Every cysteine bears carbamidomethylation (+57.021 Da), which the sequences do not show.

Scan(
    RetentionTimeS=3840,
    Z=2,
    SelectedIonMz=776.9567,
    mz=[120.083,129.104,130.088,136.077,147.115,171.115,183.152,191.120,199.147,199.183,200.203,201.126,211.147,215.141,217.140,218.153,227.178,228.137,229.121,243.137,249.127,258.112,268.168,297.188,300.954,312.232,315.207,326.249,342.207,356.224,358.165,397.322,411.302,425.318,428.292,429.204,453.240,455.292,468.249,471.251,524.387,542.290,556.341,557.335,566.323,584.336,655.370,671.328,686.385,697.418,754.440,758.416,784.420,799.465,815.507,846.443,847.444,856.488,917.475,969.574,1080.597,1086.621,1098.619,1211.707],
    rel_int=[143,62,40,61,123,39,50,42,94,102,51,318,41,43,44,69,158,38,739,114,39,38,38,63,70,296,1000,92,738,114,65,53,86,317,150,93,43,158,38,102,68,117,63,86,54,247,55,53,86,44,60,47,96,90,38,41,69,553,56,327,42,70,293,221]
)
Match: DLLLEIGLEEIPAK
Certainty: 0.99
Other contenders: none in contention
Modified residues: none | Formula: C71H121N15O23 | Monoisotopic mass: 1551.8760 Da | Precursor error: +14.7 ppm | Explained intensity: 71% | Cleavages seen: 12 of 13 | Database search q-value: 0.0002 | Taxon: Carnobacterium maltaromaticum | Observed mass: 1551.899 Da
Assigned peaks: y1-H2O at 129.104; y1-NH3 at 130.088; y1 at 147.115; IG internal at 171.115; IP-CO internal at 183.152; LL-CO internal at 199.183; a2 at 201.126; IP internal at 211.147; LE-CO internal at 215.141; y2 at 218.153; LL internal at 227.178; b2 at 229.121; LE internal at 243.137; y3 at 315.207; b3 at 342.207; LLE internal at 356.224; y4 at 428.292; GLEE internal at 429.204; b4 at 455.292; a5 at 556.341; y5 at 557.335; b5-H2O at 566.323; b5 at 584.336; y6 at 686.385; b6 at 697.418; b7 at 754.440; y7 at 799.465; y8 at 856.488; y9 at 969.574; y10 at 1098.619; y11 at 1211.707

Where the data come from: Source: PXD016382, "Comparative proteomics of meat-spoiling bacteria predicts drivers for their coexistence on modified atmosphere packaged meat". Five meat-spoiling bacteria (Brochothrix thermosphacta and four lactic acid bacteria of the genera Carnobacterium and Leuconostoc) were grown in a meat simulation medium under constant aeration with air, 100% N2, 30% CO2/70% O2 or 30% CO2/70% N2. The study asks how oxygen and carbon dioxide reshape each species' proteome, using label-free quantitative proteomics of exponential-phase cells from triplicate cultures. The sample: material: bacterial cells; medium: meat simulation medium; time: exponential growth phase. enzyme=trypsin. Fragment spectra were generated by HCD and measured on Q Exactive HF-X.